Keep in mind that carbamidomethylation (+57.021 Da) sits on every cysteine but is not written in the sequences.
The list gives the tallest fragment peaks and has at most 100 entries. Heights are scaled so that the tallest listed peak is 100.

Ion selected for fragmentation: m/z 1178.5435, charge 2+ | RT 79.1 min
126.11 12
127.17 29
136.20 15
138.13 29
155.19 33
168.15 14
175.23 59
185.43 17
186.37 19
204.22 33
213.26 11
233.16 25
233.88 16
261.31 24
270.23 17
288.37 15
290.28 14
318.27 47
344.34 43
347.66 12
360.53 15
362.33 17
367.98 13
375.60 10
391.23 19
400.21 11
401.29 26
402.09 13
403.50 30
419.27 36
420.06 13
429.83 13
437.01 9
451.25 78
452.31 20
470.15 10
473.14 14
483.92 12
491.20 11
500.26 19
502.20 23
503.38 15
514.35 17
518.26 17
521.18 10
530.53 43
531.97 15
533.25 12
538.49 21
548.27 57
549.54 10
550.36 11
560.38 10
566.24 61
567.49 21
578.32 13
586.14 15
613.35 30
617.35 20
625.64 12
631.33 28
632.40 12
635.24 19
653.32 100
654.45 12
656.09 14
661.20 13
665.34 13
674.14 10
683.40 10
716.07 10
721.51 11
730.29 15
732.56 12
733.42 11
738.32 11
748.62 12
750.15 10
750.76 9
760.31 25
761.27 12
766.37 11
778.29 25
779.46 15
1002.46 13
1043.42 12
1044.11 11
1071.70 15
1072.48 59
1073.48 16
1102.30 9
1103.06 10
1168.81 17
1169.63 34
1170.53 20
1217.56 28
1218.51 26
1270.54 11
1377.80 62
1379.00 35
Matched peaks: y1 +R 175.23, y3 +YI 451.25, y4 +D 566.24, y5 +S 653.32, y8 +SN(+0.98)F 1002.46, y10 +DT 1218.51, y17^2 1044.11, y18^2 +G 1072.48, b2 +VL 213.26, b6 631.33, b7 +F 778.29, y4-18 548.27, b6-18 613.35, b7-18 760.31, a5 502.20, b3 or y2-18 270.23, precursor-18^2 1169.63, imm Y 136.20, y3 iso1 452.31, b6 iso1 632.40, y5 iso1 654.45, b7-18 iso1 761.27, b7 iso1 779.46
Call: VLGPYTFSICDTSN(+0.98)FSDYIR
Estimated confidence: 80%
Other possibilities: none found

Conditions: The study covers Homo sapiens and Mus musculus. Recorded for this sample: genotype: Abca4-/-Rdh8-/- double knockout; material: retina. Protease for the digest: trypsin. Instrument = Orbitrap Fusion Lumos; fragmentation = HCD. Fragments were measured at unit resolution, so match them within 0.5 m/z.